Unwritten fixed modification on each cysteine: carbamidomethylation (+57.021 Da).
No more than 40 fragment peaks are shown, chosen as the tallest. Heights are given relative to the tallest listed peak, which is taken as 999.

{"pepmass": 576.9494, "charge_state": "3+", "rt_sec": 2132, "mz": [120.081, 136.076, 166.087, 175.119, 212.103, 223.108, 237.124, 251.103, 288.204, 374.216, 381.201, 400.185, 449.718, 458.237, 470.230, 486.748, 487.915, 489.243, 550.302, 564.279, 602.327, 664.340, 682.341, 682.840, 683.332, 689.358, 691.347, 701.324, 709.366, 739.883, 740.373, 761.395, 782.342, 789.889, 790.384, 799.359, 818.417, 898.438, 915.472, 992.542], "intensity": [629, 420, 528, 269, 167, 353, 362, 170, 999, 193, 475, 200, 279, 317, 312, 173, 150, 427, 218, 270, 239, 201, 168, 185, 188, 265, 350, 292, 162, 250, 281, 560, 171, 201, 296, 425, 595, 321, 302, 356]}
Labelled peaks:
mz,ion
120.08,immonium F
136.08,immonium Y
175.12,y1
212.10,int. PN
223.11,a2
251.10,b2
288.20,y2
381.20,y6++
458.24,y8++
486.75,y9++
550.30,y4
564.28,int. PPPTNG
664.34,y5
682.34,y13-H2O++
682.84,y13-NH3++
691.35,y13++
761.40,y6
818.42,y7
898.44,y8-NH3
915.47,y8
Hits: {"YSPPPTNGPGPNFDLR": "99%"}
PTMs: none; Chemical formula: C78H113N21O24; Error: -0.2 ppm; Cleavages seen: 10 of 15; Precursor neutral mass: 1727.826 Da; Order not shown by the fragments: Y1-S2, P4-N7, F13-D14

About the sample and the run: The sample analysed here came from Homo sapiens. Note that fragmentation was by HCD.